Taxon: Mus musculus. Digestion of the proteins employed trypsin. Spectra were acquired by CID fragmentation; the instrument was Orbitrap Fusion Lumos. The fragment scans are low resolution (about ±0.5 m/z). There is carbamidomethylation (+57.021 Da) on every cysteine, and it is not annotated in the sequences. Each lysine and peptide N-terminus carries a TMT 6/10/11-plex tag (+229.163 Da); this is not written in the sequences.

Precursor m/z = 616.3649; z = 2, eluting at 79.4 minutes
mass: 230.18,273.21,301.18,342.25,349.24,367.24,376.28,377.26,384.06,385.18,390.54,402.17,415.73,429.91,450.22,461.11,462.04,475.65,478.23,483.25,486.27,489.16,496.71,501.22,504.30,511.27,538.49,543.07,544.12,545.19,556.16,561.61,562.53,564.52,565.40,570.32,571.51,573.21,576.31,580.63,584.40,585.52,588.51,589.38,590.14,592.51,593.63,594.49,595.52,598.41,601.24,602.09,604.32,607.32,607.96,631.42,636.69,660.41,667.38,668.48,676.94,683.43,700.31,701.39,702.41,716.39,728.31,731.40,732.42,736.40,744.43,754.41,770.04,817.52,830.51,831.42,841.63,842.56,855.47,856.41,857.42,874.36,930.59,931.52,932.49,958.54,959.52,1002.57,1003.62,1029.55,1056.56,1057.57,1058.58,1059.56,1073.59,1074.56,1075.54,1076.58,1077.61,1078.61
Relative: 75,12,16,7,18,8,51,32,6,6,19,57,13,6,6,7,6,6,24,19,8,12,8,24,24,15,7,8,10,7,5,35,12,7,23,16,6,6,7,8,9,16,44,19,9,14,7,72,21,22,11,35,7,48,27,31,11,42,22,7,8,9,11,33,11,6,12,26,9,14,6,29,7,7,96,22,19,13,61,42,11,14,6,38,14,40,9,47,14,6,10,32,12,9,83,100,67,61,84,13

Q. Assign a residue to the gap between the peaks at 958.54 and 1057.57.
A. The peaks are 99.03 apart, matching valine (V) with residue mass 99.07.

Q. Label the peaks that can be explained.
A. 273.21 (a1+), 301.18 (b1+), 402.17 (y3+ or b2+), 415.73 (y7++), 483.25 (b3-H2O+), 501.22 (b3+), 570.32 (b4-H2O+), 571.51 (b4-H2O+ 13C), 607.32 (precursor-H2O++), 683.43 (b5-H2O+), 701.39 (b5+), 702.41 (b5+ 13C), 731.40 (y6+), 732.42 (y6+ 13C), 830.51 (y7+), 831.42 (y7+ 13C), 930.59 (a7+), 931.52 (y8+), 932.49 (y8+ 13C), 958.54 (b7+), 959.52 (b7+ 13C), 1057.57 (b8+), 1058.58 (b8+ 13C)

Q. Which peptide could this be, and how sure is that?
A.
1. ATVSLEQVR - 0.99

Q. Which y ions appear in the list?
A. y6, y7 and y8.